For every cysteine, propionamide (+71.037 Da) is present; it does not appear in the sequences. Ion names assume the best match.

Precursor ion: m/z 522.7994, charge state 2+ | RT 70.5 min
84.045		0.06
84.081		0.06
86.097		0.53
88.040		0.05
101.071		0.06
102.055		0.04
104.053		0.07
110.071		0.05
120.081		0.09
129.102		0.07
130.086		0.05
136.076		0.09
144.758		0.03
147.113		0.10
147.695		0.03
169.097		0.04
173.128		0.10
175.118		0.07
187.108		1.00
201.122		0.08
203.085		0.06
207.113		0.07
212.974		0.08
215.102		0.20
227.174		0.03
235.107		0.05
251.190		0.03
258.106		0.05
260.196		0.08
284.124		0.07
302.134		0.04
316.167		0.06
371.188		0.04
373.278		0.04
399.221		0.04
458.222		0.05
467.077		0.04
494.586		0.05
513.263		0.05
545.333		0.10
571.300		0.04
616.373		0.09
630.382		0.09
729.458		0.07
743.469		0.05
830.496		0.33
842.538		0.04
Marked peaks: y1 (147.113) | y2 (260.196) | y3 (373.278) | y5 (630.382) | y6 (743.469) | y7 (830.496) | b2 (215.102) | b3 (302.134) | y1-H2O (129.102) | y1-NH3 (130.086) | b3-H2O (284.124) | a1 (88.040) | a2 (187.108) | internal SL-CO (173.128) | internal SL (201.122) | internal LL (227.174) | internal EQ (258.106) | internal SLEQ (458.222) | imm(E-H2O) (84.045) | imm(K-NH3) (84.081) | imm(L/I) (86.097) | imm(Q) (101.071) | imm(E) (102.055)
Putative peptide: DVSLEQLLK
How sure: near certain
Precursor mass error: -1.9 ppm | Share of listed intensity explained: 70% | Cleavages seen: 6 of 8 | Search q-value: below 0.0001 | Source protein: Epiplakin 1 (EPPK1, A0A3Q1LMV9) | Protein positions: 1820-1828 | Residues whose order the peaks leave open: D1-V2, E5-Q6

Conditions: Sample organism: Bos taurus. Recorded for this sample: strain: German Holstein; material: kidney cortex and medulla; medium: total mixed ration, 15% crude protein. Proteolytic enzyme: trypsin. Mass spectrometer used: Q Exactive HF.